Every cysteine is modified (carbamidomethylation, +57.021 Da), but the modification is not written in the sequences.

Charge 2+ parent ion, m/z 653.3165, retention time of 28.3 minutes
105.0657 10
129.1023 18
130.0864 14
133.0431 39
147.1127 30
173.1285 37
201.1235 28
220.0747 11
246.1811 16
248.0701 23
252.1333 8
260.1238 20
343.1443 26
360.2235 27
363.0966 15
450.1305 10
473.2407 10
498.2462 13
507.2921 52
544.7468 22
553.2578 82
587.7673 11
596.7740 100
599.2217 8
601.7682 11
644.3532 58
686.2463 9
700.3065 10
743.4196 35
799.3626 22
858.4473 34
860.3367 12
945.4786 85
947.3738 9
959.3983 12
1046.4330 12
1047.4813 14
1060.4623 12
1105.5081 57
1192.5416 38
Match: LSCSDVHFNVK [0.99]
Calculated mass: 1304.6183 Da | Intensity explained: 84% | Bonds covered: 10 of 10
Explained peaks: 147.1127 [y1 +K]; 246.1811 [y2 +V]; 360.2235 [y3 +N]; 507.2921 [y4 +F]; 644.3532 [y5 +H]; 743.4196 [y6 +V]; 858.4473 [y7 +D]; 945.4786 [y8 +S]; 473.2407 [y8^2]; 1105.5081 [y9 +C]; 553.2578 [y9^2]; 1192.5416 [y10 +S]; 596.7740 [y10^2]; 201.1235 [b2 +LS]; 129.1023 [y1-18]; 130.0864 [y1-17]; 544.7468 [y9-17^2]; 587.7673 [y10-18^2]; 343.1443 [b3-18]; 173.1285 [a2]; 220.0747 [internal-SC-28]; 248.0701 [internal-SC]; 363.0966 [internal-CSD]; 450.1305 [internal-SCSD]; 498.2462 [internal-VHFN]; 133.0431 [imm. C(cam)]

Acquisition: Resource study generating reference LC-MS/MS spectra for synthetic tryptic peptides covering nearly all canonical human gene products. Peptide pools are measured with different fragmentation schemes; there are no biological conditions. Recorded for this sample: run type: standard. Fragmentation type: HCD. No biological sample was used; the peptides were synthesised.